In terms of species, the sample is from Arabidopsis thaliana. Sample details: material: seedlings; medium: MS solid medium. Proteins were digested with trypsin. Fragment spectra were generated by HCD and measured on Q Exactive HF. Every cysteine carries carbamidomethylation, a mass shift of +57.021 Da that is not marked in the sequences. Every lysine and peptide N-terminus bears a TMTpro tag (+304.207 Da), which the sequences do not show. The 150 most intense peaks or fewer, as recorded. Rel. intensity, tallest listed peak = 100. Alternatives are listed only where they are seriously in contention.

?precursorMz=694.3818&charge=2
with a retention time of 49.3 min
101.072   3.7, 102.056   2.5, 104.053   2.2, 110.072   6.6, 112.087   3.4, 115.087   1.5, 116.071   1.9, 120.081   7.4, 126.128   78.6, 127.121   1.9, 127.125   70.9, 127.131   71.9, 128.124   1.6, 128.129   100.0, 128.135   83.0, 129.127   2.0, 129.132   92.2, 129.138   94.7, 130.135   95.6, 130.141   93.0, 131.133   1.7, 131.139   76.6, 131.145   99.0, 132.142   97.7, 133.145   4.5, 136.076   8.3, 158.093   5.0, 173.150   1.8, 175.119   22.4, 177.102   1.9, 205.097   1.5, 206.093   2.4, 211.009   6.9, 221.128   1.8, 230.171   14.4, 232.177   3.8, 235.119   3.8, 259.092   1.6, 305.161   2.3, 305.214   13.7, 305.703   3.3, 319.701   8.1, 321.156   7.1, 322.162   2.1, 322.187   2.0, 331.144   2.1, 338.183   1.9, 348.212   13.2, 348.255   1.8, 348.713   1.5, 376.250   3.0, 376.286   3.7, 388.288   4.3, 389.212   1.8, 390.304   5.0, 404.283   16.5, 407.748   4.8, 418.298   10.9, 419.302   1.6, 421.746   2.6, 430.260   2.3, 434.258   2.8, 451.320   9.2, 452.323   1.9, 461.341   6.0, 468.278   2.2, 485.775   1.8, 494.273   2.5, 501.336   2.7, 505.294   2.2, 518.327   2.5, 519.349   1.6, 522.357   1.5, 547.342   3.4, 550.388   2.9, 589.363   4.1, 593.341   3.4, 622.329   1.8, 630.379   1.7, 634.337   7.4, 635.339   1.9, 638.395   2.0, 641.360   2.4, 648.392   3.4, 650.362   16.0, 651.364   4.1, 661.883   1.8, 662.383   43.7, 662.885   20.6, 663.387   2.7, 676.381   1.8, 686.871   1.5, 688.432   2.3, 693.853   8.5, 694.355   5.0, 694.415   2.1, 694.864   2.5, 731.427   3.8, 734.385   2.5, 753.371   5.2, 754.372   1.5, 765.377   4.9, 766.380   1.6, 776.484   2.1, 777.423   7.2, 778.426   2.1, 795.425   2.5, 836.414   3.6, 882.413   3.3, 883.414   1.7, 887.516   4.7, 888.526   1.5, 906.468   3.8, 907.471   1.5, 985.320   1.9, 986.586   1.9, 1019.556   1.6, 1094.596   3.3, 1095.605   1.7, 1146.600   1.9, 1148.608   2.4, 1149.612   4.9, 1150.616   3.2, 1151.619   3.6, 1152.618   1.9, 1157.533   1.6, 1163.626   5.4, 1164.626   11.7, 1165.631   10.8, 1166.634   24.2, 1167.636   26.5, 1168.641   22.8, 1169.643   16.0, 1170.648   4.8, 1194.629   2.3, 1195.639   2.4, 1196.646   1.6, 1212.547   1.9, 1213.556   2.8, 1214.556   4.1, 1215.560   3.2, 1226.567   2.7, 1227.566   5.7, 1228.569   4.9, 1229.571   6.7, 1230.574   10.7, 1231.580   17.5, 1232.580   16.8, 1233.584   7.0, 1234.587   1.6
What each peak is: 175.119 (y(1)+ +R) | 338.183 (y(2)+ +Y) | 494.273 (y(4)+ +GV) | 593.341 (y(5)+ +V) | 418.298 (b(1)+ +L) | 547.342 (b(2)+ +E) | 648.392 (b(3)+ +T) | 795.425 (b(4)+ +M[+15.9949]) | 158.093 (y(1)-NH3+) | 321.156 (y(2)-NH3+) | 676.381 (y(6)-CH4SO+) | 777.423 (y(7)-CH4SO+) | 906.468 (y(8)-CH4SO+) | 630.379 (b(3)-H2O+) | 731.427 (b(4)-CH4SO+) | 887.516 (b(6)-CH4SO+) | 986.586 (b(7)-CH4SO+) | 1195.639 (b(8)-H2O+) | 390.304 (a(1)+) | 519.349 (a(2)+) | 662.383 (precursor-CH4SO++) | 102.056 (imm(E)) | 104.053 (imm(M)) | 112.087 (imm(R-NH3)) | 136.076 (imm(Y)) | 305.214 (whole tag) | 126.128 (reporter ion) | 127.121 (reporter ion) | 127.125 (reporter ion) | 127.131 (reporter ion) | 128.124 (reporter ion) | 128.129 (reporter ion) | 128.135 (reporter ion) | 129.127 (reporter ion) | 129.132 (reporter ion) | 129.138 (reporter ion) | 130.135 (reporter ion) | 130.141 (reporter ion) | 131.133 (reporter ion) | 131.139 (reporter ion) | 131.145 (reporter ion) | 132.142 (reporter ion) | 133.145 (reporter ion) | 322.162 (y(2)-NH3+ iso1) | 419.302 (b(1)+ iso1) | 662.885 (precursor-CH4SO++ iso1) | 663.387 (precursor-CH4SO++ iso2) | 778.426 (y(7)-CH4SO+ iso1) | 888.526 (b(6)-CH4SO+ iso1) | 907.471 (y(8)-CH4SO+ iso1) | 1196.646 (b(8)-H2O+ iso1)
Shortlist:
1. LETM[+15.9949]VGVYR (prob. 99%)
Molecular formula: C55[13C]7H103N13[15N]2O18S; Calculated mass: 1386.7502 Da; Explained intensity: 72%; Observed mass: 1386.749 Da; Residues the ladder does not order: G6-V7
Apparently also in the isolation window: AEEMAQTFR (2+), giving 322.187 (y(2)+) | 505.294 (b(2)+) | 622.329 (y(5)+) | 634.337 (b(3)+) | 753.371 (y(6)+) | 765.377 (b(4)+) | 836.414 (b(5)+) | 882.413 (y(7)+)